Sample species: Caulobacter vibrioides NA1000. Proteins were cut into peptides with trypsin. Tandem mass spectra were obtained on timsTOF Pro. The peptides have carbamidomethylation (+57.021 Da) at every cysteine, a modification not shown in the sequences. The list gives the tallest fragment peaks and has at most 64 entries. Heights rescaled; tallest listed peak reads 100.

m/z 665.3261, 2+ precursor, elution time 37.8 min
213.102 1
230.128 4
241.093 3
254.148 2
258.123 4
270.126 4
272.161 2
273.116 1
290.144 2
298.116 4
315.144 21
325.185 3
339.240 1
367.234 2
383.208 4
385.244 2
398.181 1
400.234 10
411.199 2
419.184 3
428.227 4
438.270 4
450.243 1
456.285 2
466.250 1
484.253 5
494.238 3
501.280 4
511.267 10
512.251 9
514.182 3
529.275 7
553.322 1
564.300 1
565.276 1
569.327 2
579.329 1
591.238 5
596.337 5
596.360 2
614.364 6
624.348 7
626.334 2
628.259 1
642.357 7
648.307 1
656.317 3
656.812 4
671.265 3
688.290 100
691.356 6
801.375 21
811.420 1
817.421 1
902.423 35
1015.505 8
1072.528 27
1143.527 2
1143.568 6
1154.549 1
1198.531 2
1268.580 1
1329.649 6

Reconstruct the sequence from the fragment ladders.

Since the precursor at m/z 665.3261 has charge 2+, its neutral mass is 1328.638 Da.

The y ladder begins at 19.018 (water plus a proton) and is read from the C-terminus:
y2 290.144: +271.126 = a gap that could be D + R
y3 419.184: +129.040 = E
y5 591.238: +172.054 = a gap that could be D + G
y6 688.290: +97.052 = P
y7 801.375: +113.085 = L/I
y8 902.423: +101.048 = T
y9 1015.505: +113.082 = L/I
y10 1072.528: +57.023 = G
y11 1143.568: +71.040 = A
From the last y ion to the whole peptide (MH+): 186.08 = W

From a start of one proton (1.007), the b ions read from the N-terminal end:
b2 258.123: +257.116 = a gap that could be A + W, or E + Q
b3 315.144: +57.021 = G
b4 428.227: +113.083 = L/I
b5 529.275: +101.048 = T
b6 642.357: +113.082 = L/I

Combined: WAGLTLP[172.054 Da]E[271.126 Da]. These steps give only the mass of each gap. Any L could be I.

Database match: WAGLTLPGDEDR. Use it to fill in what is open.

GD accounts for the 172.054 gap (calc. 172.048).
DR accounts for the 271.126 gap (calc. 271.128).
The whole peptide comes to 1328.636 Da, against 1328.638 measured.

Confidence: 0.99
Identified fragments:
230.128 a(2)
254.148 GLT-H2O internal
258.123 b(2)
272.161 GLT internal
273.116 y(2)-NH3
290.144 y(2)
315.144 b(3)
385.244 GLTL internal
400.234 a(4)
419.184 y(3)
428.227 b(4)
501.280 a(5)
511.267 b(5)-H2O
529.275 b(5)
591.238 y(5)
614.364 a(6)
624.348 b(6)-H2O
642.357 b(6)
656.317 precursor-H2O++
656.812 precursor-NH3++
671.265 y(6)-NH3
688.290 y(6)
801.375 y(7)
902.423 y(8)
1015.505 y(9)
1072.528 y(10)
1143.568 y(11)
1329.649 precursor